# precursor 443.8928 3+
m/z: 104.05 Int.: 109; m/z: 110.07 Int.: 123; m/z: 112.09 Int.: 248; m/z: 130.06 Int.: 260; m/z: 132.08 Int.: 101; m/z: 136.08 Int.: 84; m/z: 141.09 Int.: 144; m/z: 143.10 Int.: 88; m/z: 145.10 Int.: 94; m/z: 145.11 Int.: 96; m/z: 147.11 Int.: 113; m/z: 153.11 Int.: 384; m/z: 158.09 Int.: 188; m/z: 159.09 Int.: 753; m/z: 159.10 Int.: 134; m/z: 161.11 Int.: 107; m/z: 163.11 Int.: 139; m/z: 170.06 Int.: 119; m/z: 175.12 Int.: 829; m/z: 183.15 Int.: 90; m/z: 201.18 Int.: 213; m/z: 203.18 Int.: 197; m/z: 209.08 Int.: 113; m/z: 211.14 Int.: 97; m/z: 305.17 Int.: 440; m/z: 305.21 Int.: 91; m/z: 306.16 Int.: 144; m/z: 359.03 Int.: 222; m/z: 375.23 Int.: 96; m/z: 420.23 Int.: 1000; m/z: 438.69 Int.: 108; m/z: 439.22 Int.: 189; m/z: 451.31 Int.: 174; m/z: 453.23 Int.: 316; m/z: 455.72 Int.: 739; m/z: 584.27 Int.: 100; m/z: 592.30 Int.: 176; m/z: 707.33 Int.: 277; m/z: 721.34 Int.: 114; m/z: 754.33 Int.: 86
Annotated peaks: {"Imm-M": 104.05, "Imm-R-NH3": 112.09, "y1-NH3": 158.09, "Imm-W": 159.09, "y1": 175.12, "y4 2+": 305.17, "tag ion": 305.21, "y2": 306.16, "b1": 420.23, "b4 2+": 439.22, "y3": 453.23, "y6 2+": 455.72, "y4-NH3": 592.30, "y5-NH3": 707.33, "b3": 721.34}
Proposed peptide: (itraq8)-DWDRFMR (0.99)
PTMs: an iTRAQ 8-plex tag on the N-terminus | Elemental formula: C52[13C]7H88N17[15N]O15S | Calculated mass: 1328.6602 Da | Precursor error: -2.8 ppm | Intensity explained: 62% | Bond coverage: 5 of 6 | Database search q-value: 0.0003 | Stretches of unproven order: W2-D3

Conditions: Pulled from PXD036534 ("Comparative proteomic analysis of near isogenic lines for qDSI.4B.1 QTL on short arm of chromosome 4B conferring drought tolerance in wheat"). Organism of origin: Triticum aestivum. Sample details: strain: near-isogenic line pair qDSI.4B.1-8; material: flag leaf; time: 7 days after anthesis; fraction: 8. Digestion enzyme: trypsin. MS used: Q Exactive HF.